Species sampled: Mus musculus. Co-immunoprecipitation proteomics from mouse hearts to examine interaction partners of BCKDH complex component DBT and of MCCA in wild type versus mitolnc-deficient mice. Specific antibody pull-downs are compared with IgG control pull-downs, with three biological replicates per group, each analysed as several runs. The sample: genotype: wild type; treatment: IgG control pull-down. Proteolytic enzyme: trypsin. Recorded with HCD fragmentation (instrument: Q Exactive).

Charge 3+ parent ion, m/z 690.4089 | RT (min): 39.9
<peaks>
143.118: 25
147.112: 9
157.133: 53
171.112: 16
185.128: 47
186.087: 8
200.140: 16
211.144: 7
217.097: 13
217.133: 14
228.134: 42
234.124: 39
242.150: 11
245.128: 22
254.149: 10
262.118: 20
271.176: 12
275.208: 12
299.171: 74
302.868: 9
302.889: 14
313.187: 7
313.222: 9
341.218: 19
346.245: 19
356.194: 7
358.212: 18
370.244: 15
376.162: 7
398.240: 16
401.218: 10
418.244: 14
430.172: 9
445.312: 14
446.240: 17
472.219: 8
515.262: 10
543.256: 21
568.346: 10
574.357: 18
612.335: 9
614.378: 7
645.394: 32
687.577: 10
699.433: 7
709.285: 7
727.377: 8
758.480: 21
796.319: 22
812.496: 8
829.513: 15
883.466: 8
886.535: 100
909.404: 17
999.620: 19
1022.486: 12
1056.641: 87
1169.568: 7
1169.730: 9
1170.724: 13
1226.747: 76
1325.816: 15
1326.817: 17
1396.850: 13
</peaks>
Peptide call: LANFGGLAVGLGIGALAEVAKK
Confidence: 99%
Modifications: none; Elemental formula: C95H161N25O26; Theoretical neutral mass: 2068.2045 Da; Precursor error: +0.2 ppm; Bonds covered: 18 of 21; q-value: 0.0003; Species: Mus musculus; Residues the ladder does not order: L1-A2, G5-L7
Peak identities: y1 at 147.112, y2 at 275.208, y3 at 346.245, y4 at 445.312, y5 at 574.357, y6 at 645.394, y7 at 758.480, y8 at 829.513, y9 at 886.535, y10 at 999.620, y11 at 1056.641, y12 at 1169.730, y13 at 1226.747, y14 at 1325.816, y15 at 1396.850, y18^2 at 812.496, b2 at 185.128, b3 at 299.171, b4 at 446.240, b6-NH3 at 543.256, b8-NH3 at 727.377, b10-NH3 at 883.466, a2 at 157.133, a3 at 271.176, a4 at 418.244, internal-GL-CO at 143.118, internal-GL at 171.112, internal-AN at 186.087, internal-AK at 200.140, internal-GGL at 228.134, internal-NF-CO at 234.124, internal-GLA at 242.150, internal-NF at 262.118, internal-GALA at 313.187, internal-GLAV at 341.218, internal-NFGG at 376.162, y14 13C at 1326.817